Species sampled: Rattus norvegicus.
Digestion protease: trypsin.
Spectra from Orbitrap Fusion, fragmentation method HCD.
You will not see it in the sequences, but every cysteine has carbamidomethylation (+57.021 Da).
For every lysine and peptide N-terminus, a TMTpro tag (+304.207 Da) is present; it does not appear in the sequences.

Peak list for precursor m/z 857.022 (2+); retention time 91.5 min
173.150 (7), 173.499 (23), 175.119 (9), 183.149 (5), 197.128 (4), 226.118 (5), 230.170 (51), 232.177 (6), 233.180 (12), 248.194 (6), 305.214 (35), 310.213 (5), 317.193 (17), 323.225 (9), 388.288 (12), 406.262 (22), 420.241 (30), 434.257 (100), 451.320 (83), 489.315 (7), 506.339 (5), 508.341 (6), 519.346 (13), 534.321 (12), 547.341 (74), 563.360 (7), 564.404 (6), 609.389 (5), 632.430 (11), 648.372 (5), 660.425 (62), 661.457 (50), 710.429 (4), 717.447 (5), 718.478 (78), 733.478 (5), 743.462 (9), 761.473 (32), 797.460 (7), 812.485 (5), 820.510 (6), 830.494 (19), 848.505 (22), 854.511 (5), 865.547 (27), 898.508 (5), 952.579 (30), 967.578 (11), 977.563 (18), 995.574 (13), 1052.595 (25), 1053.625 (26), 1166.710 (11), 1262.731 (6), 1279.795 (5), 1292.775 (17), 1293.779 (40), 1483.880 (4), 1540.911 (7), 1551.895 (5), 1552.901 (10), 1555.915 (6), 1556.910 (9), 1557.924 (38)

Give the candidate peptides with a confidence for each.
ELLTSFGPLK (99%)

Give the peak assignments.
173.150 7 ?
173.499 23 ?
175.119 9 ?
183.149 5 ?
197.128 4 ?
226.118 5 ?
230.170 51 ?
232.177 6 ?
233.180 12 ?
248.194 6 ?
305.214 35 intact tag
310.213 5 ?
317.193 17 ?
323.225 9 ?
388.288 12 ?
406.262 22 a1
420.241 30 ?
434.257 100 b1
451.320 83 y1
489.315 7 ?
506.339 5 ?
508.341 6 ?
519.346 13 a2
534.321 12 ?
547.341 74 b2
563.360 7 ?
564.404 6 y2
609.389 5 ?
632.430 11 a3
648.372 5 ?
660.425 62 b3
661.457 50 y3
710.429 4 ?
717.447 5 ?
718.478 78 y4
733.478 5 a4
743.462 9 b4-18
761.473 32 b4
797.460 7 ?
812.485 5 ?
820.510 6 a5
830.494 19 b5-18
848.505 22 b5
854.511 5 ?
865.547 27 y5
898.508 5 ?
952.579 30 y6
967.578 11 a6
977.563 18 b6-18
995.574 13 b6
1052.595 25 b7
1053.625 26 y7
1166.710 11 y8
1262.731 6 b9
1279.795 5 y9
1292.775 17 ?
1293.779 40 ?
1483.880 4 ?
1540.911 7 ?
1551.895 5 ?
1552.901 10 ?
1555.915 6 ?
1556.910 9 ?
1557.924 38 ?

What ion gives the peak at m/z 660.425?
m/z 660.425, ion b3, the first 3 residues (ELL), charge 1+.

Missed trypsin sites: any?
Count: 0.

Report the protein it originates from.
Splicing factor U2AF subunit (U2af2, F2Z3T9), residues 277 to 286.

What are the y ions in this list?
y1, y2, y3, y4, y5, y6, y7, y8 and y9.